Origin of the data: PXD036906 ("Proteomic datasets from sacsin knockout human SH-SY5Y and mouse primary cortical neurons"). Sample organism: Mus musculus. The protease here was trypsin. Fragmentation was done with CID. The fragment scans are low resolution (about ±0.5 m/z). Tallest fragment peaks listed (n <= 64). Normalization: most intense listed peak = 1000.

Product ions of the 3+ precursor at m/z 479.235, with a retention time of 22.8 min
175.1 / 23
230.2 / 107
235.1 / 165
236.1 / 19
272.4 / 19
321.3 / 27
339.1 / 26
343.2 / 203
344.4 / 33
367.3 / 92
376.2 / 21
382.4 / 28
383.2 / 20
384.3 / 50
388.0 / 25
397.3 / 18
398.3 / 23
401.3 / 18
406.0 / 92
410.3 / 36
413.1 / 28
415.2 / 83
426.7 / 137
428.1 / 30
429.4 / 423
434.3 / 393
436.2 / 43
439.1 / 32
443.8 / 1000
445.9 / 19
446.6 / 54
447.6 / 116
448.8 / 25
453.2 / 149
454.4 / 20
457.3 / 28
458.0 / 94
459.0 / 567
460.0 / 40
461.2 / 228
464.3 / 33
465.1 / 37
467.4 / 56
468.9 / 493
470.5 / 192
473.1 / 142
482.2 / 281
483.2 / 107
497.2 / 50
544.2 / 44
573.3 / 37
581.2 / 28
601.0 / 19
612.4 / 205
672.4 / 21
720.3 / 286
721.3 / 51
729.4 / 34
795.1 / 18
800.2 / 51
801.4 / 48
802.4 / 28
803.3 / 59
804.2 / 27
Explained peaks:
| m/z | ion |
|---|---|
| 175.1 | y1 |
| 343.2 | y3 |
| 458.0 | y4 |
| 573.3 | y5 |
| 720.3 | y6 |
| 429.4 | y7(2+) |
| 367.3 | b1 |
| 482.2 | b2 |
| 468.9 | y8-18(2+) |
| 464.3 | b2-18 |
| 483.2 | b2 13C |
| 721.3 | y6 13C |
Candidate: (tmt)-HDPHFDDAPR
Conf.: firm
Elemental formula: C60[13C]4H91N18[15N]O19
Monoisotopic mass: 1434.6843 Da
Matched intensity: 31%
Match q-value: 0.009
Organism: Mus musculus